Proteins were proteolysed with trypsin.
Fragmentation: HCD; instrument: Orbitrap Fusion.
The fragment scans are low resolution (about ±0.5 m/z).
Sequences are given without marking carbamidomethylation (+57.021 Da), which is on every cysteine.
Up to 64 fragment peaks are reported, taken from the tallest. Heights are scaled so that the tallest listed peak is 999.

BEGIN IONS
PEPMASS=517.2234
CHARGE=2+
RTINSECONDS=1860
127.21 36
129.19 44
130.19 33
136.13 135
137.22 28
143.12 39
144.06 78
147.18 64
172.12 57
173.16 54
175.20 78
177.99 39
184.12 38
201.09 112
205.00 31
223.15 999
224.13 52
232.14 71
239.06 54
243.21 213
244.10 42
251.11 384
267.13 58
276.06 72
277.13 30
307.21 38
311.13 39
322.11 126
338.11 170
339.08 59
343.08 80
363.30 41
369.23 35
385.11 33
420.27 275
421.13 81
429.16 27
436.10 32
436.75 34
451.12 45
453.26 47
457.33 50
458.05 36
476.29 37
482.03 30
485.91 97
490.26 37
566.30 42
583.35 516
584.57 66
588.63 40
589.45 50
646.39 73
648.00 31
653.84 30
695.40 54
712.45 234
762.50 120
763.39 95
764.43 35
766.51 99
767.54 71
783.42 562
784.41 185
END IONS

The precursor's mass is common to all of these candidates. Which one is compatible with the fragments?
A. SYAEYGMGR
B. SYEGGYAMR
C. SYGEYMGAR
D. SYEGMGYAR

A
The b and y ions that match come to 10 for A, 5 for B, 5 for C and 5 for D.

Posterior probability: 99%
Peak identities: y1 175.20, y2 232.14, y3 363.30, y4 420.27, y5 583.35, y6 712.45, y7 783.42, b2 251.11, b3 322.11, y5-NH3 566.30, a2 223.15, imm Y 136.13, y4 13C 421.13